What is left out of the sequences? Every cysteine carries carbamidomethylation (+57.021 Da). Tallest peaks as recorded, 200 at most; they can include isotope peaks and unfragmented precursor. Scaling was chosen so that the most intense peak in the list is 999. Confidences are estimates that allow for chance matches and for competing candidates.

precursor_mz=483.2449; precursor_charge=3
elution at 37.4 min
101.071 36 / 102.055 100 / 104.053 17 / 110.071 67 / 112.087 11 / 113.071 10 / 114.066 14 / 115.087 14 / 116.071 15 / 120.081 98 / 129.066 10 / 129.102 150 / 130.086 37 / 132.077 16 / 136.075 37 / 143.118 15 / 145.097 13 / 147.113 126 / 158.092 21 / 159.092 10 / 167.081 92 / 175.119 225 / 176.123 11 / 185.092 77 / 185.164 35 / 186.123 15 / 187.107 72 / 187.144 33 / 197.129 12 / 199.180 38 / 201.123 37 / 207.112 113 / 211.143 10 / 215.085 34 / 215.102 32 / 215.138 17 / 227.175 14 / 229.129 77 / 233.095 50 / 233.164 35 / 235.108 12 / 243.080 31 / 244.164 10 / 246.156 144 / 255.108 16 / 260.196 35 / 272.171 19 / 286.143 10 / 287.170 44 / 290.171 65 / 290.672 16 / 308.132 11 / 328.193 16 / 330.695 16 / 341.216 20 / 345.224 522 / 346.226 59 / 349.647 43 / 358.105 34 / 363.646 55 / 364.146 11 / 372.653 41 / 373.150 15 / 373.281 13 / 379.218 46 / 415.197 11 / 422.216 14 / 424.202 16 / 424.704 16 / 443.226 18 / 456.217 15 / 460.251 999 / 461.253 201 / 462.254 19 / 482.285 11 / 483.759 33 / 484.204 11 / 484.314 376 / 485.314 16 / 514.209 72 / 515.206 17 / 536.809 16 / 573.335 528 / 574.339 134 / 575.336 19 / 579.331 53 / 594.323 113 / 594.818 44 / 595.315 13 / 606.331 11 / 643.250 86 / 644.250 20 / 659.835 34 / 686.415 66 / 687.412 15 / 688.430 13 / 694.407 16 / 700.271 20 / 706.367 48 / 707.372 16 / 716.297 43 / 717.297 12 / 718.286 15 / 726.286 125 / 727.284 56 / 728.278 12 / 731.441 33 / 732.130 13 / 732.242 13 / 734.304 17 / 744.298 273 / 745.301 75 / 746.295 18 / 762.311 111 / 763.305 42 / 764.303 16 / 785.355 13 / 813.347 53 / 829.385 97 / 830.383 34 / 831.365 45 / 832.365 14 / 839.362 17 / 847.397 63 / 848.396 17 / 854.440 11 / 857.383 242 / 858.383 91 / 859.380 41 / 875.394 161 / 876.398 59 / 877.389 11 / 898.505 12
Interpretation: EMDRETLIDVAR
Confidence in the match: almost certain, 99%
Modified residues: none
Elemental formula: C59H102N18O22S
Calculated monoisotopic mass: 1446.7137 Da
Precursor mass error: -0.6 ppm
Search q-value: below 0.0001
From protein: T-complex protein 1 subunit zeta (CCT6A, P40227)
Measured neutral mass: 1446.713 Da
Order taken from the database: R4-T6
Peak labels: a(1) = 102.055 | imm(M) = 104.053 | imm(R-NH3) = 112.087 | y(1)-NH3 = 158.092 | y(1) = 175.119 | y(1) 13C = 176.123 | int(DV-CO) = 187.107 | int(TL-CO) = 187.144 | int(TL-H2O) = 197.129 | int(LI-CO) = 199.180 | int(DV) = 215.102 | int(TL) = 215.138 | int(LI) = 227.175 | y(2)-NH3 = 229.129 | a(2) = 233.095 | b(2)-H2O = 243.080 | y(2) = 246.156 | y(5)^2 = 287.170 | y(3)-NH3 = 328.193 | y(3) = 345.224 | y(3) 13C = 346.226 | b(3)-H2O = 358.105 | b(6)-H2O^2 = 372.653 | y(4)-NH3 = 443.226 | y(4) = 460.251 | y(4) 13C = 461.253 | y(4) 13C2 = 462.254 | b(4)-H2O = 514.209 | y(9)^2 = 536.809 | y(5) = 573.335 | y(5) 13C = 574.339 | y(10)^2 = 594.323 | b(5)-H2O = 643.250 | b(5)-H2O 13C = 644.250 | y(11)^2 = 659.835 | y(6) = 686.415 | y(6) 13C = 687.412 | b(6)-H2O = 744.298 | b(6)-H2O 13C = 745.301 | b(6) = 762.311 | a(7) = 847.397 | a(7) 13C = 848.396 | b(7)-H2O = 857.383 | b(7)-H2O 13C = 858.383 | b(7)-H2O 13C2 = 859.380 | b(7) = 875.394 | b(7) 13C = 876.398 | y(8)-H2O = 898.505

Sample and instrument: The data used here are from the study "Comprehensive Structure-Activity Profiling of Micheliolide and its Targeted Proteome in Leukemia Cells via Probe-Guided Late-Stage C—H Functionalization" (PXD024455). The sample comes from Homo sapiens. Conditions of this sample: strain: M9-ENL1; material: cell lysate; extract: neutravidin pull-down with biotinylated micheliolide probe. Proteins were digested with trypsin. Spectra from Q Exactive Plus, fragmentation method HCD.